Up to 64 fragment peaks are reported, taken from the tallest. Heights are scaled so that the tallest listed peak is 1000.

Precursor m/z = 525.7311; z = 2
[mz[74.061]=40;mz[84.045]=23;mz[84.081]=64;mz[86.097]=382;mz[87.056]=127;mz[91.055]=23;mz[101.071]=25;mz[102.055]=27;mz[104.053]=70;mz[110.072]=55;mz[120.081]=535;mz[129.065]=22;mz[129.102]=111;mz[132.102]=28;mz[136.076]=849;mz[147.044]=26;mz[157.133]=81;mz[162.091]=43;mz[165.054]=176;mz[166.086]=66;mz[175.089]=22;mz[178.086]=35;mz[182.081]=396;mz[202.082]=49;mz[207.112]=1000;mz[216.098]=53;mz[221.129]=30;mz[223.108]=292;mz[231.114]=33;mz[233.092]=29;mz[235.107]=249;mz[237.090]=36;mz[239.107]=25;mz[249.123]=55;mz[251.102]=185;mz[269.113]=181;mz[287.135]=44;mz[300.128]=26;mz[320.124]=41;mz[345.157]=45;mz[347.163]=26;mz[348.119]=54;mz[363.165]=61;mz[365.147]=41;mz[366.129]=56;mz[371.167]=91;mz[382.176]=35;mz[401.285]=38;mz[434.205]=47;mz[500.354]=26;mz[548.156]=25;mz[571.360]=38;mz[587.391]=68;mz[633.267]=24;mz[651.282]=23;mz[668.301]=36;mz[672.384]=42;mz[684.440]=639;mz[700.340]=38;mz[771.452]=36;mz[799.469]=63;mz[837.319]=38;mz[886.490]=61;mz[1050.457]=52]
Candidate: SFFTNANSY
Match confidence: 98%
Formula: C48H63N11O16; Explained intensity: 59%; Bonds covered: 5 of 8; Source protein: Transcription factor Sp1 (SP1, P08047); Stretches of unproven order: S1-F2, T4-A6
Peak identities: y1 (182.081) | y2 (269.113) | b2 (235.107) | b3 (382.176) | b6 (668.301) | y2-H2O (251.102) | y3-H2O (365.147) | y3-NH3 (366.129) | b6-NH3 (651.282) | a2 (207.112) | prec (1050.457) | internal-NS (202.082) | internal-TN (216.098) | internal-FT-CO (221.129) | internal-FT-H2O (231.114) | internal-FT (249.123) | internal-TNA (287.135) | internal-NAN (300.128) | internal-FTN-H2O (345.157) | internal-FTN (363.165) | internal-FTNA (434.205) | immonium T (74.061) | immonium N (87.056) | immonium F (120.081) | immonium Y (136.076)

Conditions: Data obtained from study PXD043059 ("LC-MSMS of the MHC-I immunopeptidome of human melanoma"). Biological source: Homo sapiens. Tissue or cell lysis in CHAPS buffer, MHC I immunoprecipitation with W6/32 antibody beads, acid elution, C18 stage-tip peptide isolation; nanoLC-MS/MS on Orbitrap (Q Exactive HF / HF-X), positive mode, data-dependent acquisition. Conditions of this sample: extract: MHC class I immunoprecipitated peptides. Undigested sample; no protease applied.